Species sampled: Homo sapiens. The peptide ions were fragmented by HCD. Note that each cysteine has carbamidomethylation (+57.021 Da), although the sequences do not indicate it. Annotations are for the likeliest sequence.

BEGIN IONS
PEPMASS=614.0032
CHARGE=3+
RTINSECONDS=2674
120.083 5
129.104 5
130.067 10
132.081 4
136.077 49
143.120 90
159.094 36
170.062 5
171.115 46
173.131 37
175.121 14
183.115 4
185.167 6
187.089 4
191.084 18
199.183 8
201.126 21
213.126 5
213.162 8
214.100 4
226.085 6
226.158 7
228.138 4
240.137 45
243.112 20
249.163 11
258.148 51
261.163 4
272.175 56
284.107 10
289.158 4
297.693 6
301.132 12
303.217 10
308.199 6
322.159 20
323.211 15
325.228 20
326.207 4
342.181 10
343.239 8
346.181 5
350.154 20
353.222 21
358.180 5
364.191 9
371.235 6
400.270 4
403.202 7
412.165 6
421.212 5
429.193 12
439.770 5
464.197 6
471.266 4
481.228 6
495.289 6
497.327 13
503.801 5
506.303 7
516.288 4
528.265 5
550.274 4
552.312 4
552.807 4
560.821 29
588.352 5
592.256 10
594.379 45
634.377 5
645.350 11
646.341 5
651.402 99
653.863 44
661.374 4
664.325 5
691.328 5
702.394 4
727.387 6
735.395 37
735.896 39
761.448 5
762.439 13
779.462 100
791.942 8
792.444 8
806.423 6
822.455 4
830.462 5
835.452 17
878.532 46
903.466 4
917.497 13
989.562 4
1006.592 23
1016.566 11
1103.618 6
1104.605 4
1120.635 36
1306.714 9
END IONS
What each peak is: 175.121: y1 | 272.175: y2 | 400.270: y3 | 497.327: y4 | 594.379: y5 | 297.693: y5^2 | 651.402: y6 | 326.207: y6^2 | 779.462: y7 | 878.532: y8 | 439.770: y8^2 | 1006.592: y9 | 503.801: y9^2 | 1120.635: y10 | 560.821: y10^2 | 1306.714: y11 | 653.863: y11^2 | 735.395: y12^2 | 791.942: y13^2 | 835.452: y14^2 | 171.115: b2 | 258.148: b3 | 371.235: b4 | 634.377: y6-17 | 762.439: y7-17 | 989.562: y9-17 | 495.289: y9-17^2 | 1103.618: y10-17 | 552.312: y10-17^2 | 645.350: y11-17^2 | 240.137: b3-18 | 353.222: b4-18 | 516.288: b5-18 | 143.120: a2 | 343.239: a4 | 173.131: int(LS-28) | 183.115: int(LS-18) | 201.126: int(LS) | 226.158: int(PK) | 228.138: int(QV) | 243.112: int(NQ) | 301.132: int(WN) | 322.159: int(YW-28) | 323.211: int(PPK) | 342.181: int(NQV) | 346.181: int(SLY-18) | 350.154: int(YW) | 364.191: int(SLY) | 429.193: int(WNQ) | 464.197: int(YWN) | 528.265: int(WNQV) | 550.274: int(SLYW) | 592.256: int(YWNQ) | 136.077: immonium Y | 159.094: immonium W | 735.896: y12^2+i | 792.444: y13^2+i
First choice: GLSLYWNQVQGPPKPR - firm, 99%
Modified residues: none; Share of listed intensity explained: 82%; Species: Homo sapiens; Order not fixed by the main ion series: G1-L2